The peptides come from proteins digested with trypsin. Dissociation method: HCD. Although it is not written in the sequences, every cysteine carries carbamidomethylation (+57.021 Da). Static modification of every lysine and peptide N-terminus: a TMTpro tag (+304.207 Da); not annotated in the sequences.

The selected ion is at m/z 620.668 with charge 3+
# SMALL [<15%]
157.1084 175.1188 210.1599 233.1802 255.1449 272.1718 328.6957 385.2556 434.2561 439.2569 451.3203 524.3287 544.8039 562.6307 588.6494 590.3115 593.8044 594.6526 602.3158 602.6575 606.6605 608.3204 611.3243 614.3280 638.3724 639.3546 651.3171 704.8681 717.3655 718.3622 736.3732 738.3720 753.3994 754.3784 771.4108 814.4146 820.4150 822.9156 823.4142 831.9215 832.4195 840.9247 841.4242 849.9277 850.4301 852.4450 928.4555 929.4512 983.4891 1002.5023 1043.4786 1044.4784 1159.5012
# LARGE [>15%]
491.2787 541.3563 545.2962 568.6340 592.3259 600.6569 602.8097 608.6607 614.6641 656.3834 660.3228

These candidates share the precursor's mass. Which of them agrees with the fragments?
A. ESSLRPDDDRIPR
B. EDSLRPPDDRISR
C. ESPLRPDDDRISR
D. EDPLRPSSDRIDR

Best fit: A

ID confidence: secure, 99%
Interpreted peaks: 614.6641 -> p-H2O^3, 545.2962 -> b7^2, 660.3228 -> b9^2, 602.8097 -> b8^2, 541.3563 -> y4, 656.3834 -> y5, 771.4108 -> y6, 439.2569 -> b5^2, 272.1718 -> y2, 639.3546 -> y5-NH3, 385.2556 -> y3, 753.3994 -> y6-H2O, 328.6957 -> y5^2, 638.3724 -> y5-H2O, 434.2561 -> b1, 590.3115 -> b3-H2O, 524.3287 -> y4-NH3, 754.3784 -> y6-NH3, 983.4891 -> y8, 593.8044 -> b8-H2O^2, 651.3171 -> b9-H2O^2, 175.1188 -> y1, 608.3204 -> b3, 157.1084 -> y1-H2O, 738.3720 -> b10^2, 704.8681 -> y12-H2O^2, 255.1449 -> y2-NH3